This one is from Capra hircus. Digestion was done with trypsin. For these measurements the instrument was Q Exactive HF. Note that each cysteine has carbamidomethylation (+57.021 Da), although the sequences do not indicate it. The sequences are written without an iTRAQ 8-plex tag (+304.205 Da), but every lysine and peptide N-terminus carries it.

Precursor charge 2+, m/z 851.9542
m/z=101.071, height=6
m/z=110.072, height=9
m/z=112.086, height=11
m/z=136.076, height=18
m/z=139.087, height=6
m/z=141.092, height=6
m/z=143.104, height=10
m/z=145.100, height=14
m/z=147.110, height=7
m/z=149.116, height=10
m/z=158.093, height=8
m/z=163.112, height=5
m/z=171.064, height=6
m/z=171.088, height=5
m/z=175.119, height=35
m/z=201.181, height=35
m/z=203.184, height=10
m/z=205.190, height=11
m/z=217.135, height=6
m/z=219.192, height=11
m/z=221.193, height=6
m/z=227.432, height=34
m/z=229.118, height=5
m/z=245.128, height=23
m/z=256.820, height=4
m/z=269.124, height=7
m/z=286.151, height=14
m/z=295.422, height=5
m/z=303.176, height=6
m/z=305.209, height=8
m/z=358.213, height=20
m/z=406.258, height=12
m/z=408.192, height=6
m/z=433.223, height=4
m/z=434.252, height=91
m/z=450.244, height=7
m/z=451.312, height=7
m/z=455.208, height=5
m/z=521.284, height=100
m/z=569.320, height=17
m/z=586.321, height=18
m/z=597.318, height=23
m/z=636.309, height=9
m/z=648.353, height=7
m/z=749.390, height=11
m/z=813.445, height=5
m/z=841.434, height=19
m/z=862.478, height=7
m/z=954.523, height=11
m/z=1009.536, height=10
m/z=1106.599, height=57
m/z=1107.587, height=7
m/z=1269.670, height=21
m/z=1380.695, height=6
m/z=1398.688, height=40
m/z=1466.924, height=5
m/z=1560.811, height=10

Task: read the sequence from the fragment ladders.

Precursor m/z 851.9542 at 2+ works out to 1701.894 Da neutral mass.

y ladder from the C-terminus, baseline water + proton = 19.018:
y1 175.119: +156.101 = R
y2 303.176: +128.057 = Q
y3 450.244: +147.068 = F
y4 521.284: +71.040 = A
y5 636.309: +115.025 = D
y6 749.390: +113.081 = L/I
y7 862.478: +113.088 = L/I
y8 1009.536: +147.058 = F
y9 1106.599: +97.063 = P
y10 1269.670: +163.071 = Y
From the last y ion up to MH+: 433.23 = E with the terminal +304.21

b series, read from the N-terminus, beginning at a proton (1.007):
b1 434.252: +433.245 = E with the terminal +304.21
b2 597.318: +163.066 = Y
b4 841.434: +244.116 = tentatively F + P, or L/I + M, order unknown
b5 954.523: +113.089 = L/I

Result: EYPFILDAFQR, 1701.903 Da (calculated). The mass differences alone cannot distinguish L from I.

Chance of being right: 99%
What each peak is: 101.071 [Q immonium]; 112.086 [R-17 immonium]; 136.076 [Y immonium]; 158.093 [y1-17]; 175.119 [y1]; 217.135 [internal PF-28]; 229.118 [internal LD]; 245.128 [internal PF]; 286.151 [y2-17]; 303.176 [y2]; 358.213 [internal PFI]; 406.258 [a1]; 408.192 [internal YPF]; 433.223 [y3-17]; 434.252 [b1]; 450.244 [y3]; 521.284 [y4]; 569.320 [a2]; 586.321 [internal PFILD]; 597.318 [b2]; 636.309 [y5]; 749.390 [y6]; 813.445 [a4]; 841.434 [b4]; 862.478 [y7]; 954.523 [b5]; 1009.536 [y8]; 1106.599 [y9]; 1269.670 [y10]